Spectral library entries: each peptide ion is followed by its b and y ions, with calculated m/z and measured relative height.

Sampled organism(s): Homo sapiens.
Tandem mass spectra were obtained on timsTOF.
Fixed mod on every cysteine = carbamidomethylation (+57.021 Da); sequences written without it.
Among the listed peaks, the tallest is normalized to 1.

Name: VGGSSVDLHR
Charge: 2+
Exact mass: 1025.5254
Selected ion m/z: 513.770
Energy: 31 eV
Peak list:
- 312.178=0.25 "y2"
- 388.183=0.27 "b5"
- 425.262=0.46 "y3"
- 487.251=0.30 "b6"
- 540.289=1.00 "y4"
- 639.357=0.23 "y5"
- 715.362=0.45 "b8"
- 726.389=0.62 "y6"
- 813.421=0.44 "y7"
- 870.443=0.41 "y8"
- 927.464=0.73 "y9"
END

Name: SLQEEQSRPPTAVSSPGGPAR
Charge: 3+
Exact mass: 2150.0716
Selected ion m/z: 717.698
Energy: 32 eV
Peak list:
- 277.656=0.46 "y6^2"
- 321.172=0.52 "y7^2"
- 329.182=0.54 "b3"
- 458.225=0.35 "b4"
- 479.733=0.57 "b8^2"
- 554.305=0.60 "y6"
- 587.267=0.69 "b5"
- 597.317=0.68 "y13^2"
- 641.337=0.49 "y7"
- 675.368=0.45 "y14^2"
- 712.362=1.00 "b13^2"
- 715.326=0.44 "b6"
- 718.884=0.75 "y15^2"
- 728.369=0.50 "y8"
- 782.913=0.63 "y16^2"
- 799.394=0.43 "b15^2"
- 802.358=0.37 "b7"
- 827.437=0.50 "y9"
- 847.434=0.45 "y17^2"
- 847.921=0.57 "b16^2"
- 898.474=0.72 "y10"
- 911.956=0.49 "y18^2"
- 958.459=0.56 "b8"
- 975.985=0.58 "y19^2"
END

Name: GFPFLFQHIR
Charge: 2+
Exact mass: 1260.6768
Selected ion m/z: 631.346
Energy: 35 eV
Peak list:
- 425.262=0.58 "y3"
- 553.320=0.30 "y4"
- 700.389=1.00 "y5"
- 813.473=0.51 "y6"
- 960.541=0.27 "y7"
- 1057.594=0.77 "y8"
END

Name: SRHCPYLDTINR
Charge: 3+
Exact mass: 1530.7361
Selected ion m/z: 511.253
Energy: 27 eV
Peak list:
- 381.199=0.48 "b3"
- 401.177=0.59 "b6^2"
- 402.246=0.72 "y3"
- 496.264=1.00 "y8^2"
- 503.294=0.47 "y4"
- 515.232=0.47 "b8^2"
- 541.230=0.79 "b4"
- 618.321=0.50 "y5"
- 731.405=0.96 "y6"
- 801.346=0.55 "b6"
- 894.468=0.46 "y7"
- 1130.505=0.78 "b9"
END

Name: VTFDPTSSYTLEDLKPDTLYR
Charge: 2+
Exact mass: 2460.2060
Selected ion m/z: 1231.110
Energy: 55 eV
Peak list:
- 451.266=0.22 "y3"
- 463.219=0.26 "b4"
- 552.314=0.28 "y4"
- 560.271=0.15 "b5"
- 764.394=0.64 "y6"
- 892.489=1.00 "y7"
- 1120.600=0.26 "y9"
END

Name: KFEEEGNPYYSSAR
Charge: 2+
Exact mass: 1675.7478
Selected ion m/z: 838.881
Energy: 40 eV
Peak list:
- 420.220=0.36 "y4"
- 583.283=0.32 "y5"
- 663.298=0.36 "b5"
- 746.347=0.45 "y6"
- 834.363=1.00 "b7"
- 843.400=0.29 "y7"
- 1014.464=0.16 "y9"
- 1143.506=0.06 "y10"
- 1401.592=0.27 "y12"
END

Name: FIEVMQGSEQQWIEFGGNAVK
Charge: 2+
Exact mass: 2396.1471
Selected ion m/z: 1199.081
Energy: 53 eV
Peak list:
- 390.202=0.35 "b3"
- 488.283=1.00 "y5"
- 489.271=0.76 "b4"
- 545.304=0.58 "y6"
- 620.311=0.34 "b5"
- 692.373=0.64 "y7"
- 748.370=0.29 "b6"
- 805.391=0.36 "b7"
- 821.415=0.64 "y8"
- 892.423=0.20 "b8"
- 934.499=0.56 "y9"
- 1120.579=0.73 "y10"
END

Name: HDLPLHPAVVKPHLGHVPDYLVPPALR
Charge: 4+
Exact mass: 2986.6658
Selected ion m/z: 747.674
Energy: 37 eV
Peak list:
- 277.176=0.59 "y5^2"
- 357.190=0.70 "b6^2"
- 366.177=0.71 "b3"
- 441.235=1.00 "b8^2"
- 456.293=0.57 "y4"
- 463.230=0.65 "b4"
- 490.769=0.96 "b9^2"
- 522.298=0.72 "y9^2"
- 553.346=0.43 "y5"
- 576.314=0.66 "b5"
- 604.351=0.43 "b11^2"
- 620.358=0.50 "y11^2"
- 652.414=0.47 "y6"
- 713.373=0.91 "b6"
- 765.498=0.42 "y7"
- 773.941=0.49 "y14^2"
- 806.460=0.71 "b15^2"
- 874.989=0.67 "b16^2"
- 881.463=0.21 "b8"
- 890.996=0.48 "y16^2"
- 924.523=0.53 "b17^2"
- 928.561=0.49 "y8"
- 980.531=0.71 "b9"
- 1004.578=0.62 "y18^2"
- 1043.588=0.58 "y9"
- 1054.112=0.33 "y19^2"
- 1079.600=0.16 "b10"
- 1138.157=0.71 "y21^2"
- 1140.641=0.34 "y10"
- 1168.637=0.30 "b21^2"
- 1207.695=0.15 "b11"
- 1218.171=0.56 "b22^2"
END

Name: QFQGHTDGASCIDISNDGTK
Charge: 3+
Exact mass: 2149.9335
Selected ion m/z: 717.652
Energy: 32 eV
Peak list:
- 305.182=0.39 "y3"
- 367.688=0.34 "y7^2"
- 515.223=0.86 "b10^2"
- 534.252=0.31 "y5"
- 595.238=0.48 "b11^2"
- 621.284=1.00 "y6"
- 651.780=0.40 "b12^2"
- 709.294=0.55 "b13^2"
- 734.368=0.35 "y7"
- 765.836=0.35 "b14^2"
- 849.395=0.34 "y8"
- 871.369=0.29 "b8"
- 874.381=0.29 "y17^2"
- 938.411=0.47 "y18^2"
- 942.406=0.05 "b9"
- 962.479=0.33 "y9"
- 1029.438=0.46 "b10"
- 1189.469=0.04 "b11"
- 1209.542=0.23 "y11"
END

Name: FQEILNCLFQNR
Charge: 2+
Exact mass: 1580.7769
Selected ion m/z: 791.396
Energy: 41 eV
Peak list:
- 276.134=0.56 "b2"
- 405.177=0.71 "b3"
- 417.220=0.83 "y3"
- 518.261=0.43 "b4"
- 564.289=0.62 "y4"
- 631.345=0.26 "b5"
- 677.373=0.69 "y5"
- 745.388=1.00 "b6"
- 837.404=0.52 "y6"
- 951.447=0.55 "y7"
- 1064.531=0.32 "y8"
- 1177.615=0.10 "y9"
- 1306.657=0.63 "y10"
END